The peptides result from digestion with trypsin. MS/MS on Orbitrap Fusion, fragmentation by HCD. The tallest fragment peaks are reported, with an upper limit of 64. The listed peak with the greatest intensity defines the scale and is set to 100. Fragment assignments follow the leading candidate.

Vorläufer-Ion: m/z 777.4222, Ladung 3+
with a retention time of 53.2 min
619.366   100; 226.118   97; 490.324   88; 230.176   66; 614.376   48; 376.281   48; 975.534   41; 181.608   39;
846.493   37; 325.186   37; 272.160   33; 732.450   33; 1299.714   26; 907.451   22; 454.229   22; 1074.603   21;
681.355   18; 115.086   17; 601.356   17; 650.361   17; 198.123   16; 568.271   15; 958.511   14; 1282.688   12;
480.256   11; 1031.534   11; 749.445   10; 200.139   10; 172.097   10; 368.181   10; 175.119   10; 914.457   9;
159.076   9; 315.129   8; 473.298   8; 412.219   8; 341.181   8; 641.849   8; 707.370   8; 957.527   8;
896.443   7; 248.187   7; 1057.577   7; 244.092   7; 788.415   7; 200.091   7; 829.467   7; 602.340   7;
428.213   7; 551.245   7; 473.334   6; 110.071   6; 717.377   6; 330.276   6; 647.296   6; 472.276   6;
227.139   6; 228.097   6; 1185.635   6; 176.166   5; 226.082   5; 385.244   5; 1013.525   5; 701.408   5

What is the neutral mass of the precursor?
A neutral mass of 2329.245 Da follows from (m/z − 1.00728) × 3.

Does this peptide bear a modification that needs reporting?
Yes, it is modified: a TMT 6/10/11-plex tag on K21.

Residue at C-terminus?
Lysine, K.

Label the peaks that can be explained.
619.366 is y3+; 226.118 is internal-PQ; 490.324 is y2+; 376.281 is y1+; 975.534 is y6+; 846.493 is y5+; 325.186 is internal-VPQ; 272.160 is b3+; 732.450 is y4+; 1299.714 is y9+; 454.229 is internal-PQVE; 1074.603 is y7+; 681.355 is internal-PQVENL; 601.356 is y3-H2O+; 650.361 is y9++; 198.123 is internal-PQ-CO; 568.271 is internal-PQVEN; 958.511 is y6-NH3+; 1282.688 is y9-NH3+; 1031.534 is b12+; 914.457 is b11-H2O+; 159.076 is b2+; 473.298 is y2-NH3+; 341.181 is internal-SGVP; 641.849 is y9-NH3++; 957.527 is y6-H2O+; 1057.577 is y7-NH3+; 244.092 is internal-EN; 788.415 is b9+; 829.467 is y5-NH3+; 602.340 is y3-NH3+; 717.377 is b8+; 472.276 is b5+; 1185.635 is y8-NH3+; 226.082 is internal-EN-H2O; 385.244 is b4+; 1013.525 is b12-H2O+

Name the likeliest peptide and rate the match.
1. TGLLSSSAASGVPQVENLENK[TMT6plex] (confident)

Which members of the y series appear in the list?
y1, y2, y3, y4, y5, y6, y7 and y9.